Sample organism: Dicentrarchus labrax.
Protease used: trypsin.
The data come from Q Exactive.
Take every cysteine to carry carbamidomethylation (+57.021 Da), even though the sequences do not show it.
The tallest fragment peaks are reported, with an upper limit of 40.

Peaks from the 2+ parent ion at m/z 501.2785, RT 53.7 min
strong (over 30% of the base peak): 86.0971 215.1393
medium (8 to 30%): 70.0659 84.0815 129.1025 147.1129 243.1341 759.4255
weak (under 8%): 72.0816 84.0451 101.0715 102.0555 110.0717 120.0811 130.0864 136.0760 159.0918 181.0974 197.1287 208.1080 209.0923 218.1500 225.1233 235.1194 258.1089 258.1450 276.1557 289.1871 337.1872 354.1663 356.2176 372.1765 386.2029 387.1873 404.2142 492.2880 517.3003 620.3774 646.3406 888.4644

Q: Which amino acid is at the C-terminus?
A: Lysine, K.

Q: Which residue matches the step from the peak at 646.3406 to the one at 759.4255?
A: The difference is 113.0849, which corresponds to leucine or isoleucine (L/I), residue mass 113.0841.

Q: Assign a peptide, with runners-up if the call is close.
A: IELEIQEK - confident, 99%

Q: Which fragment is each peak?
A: 84.05 is immonium E-H2O; 84.08 is immonium K-NH3; 86.10 is immonium L/I; 101.07 is immonium Q; 102.06 is immonium E; 129.10 is y1-H2O; 130.09 is y1-NH3; 147.11 is y1; 215.14 is a2; 225.12 is b2-H2O; 243.13 is b2; 258.11 is internal QE; 258.15 is y2-H2O; 276.16 is y2; 354.17 is internal ELE-H2O; 356.22 is b3; 372.18 is internal ELE; 386.20 is y3-H2O; 387.19 is y3-NH3; 404.21 is y3; 517.30 is y4; 646.34 is y5; 759.43 is y6; 888.46 is y7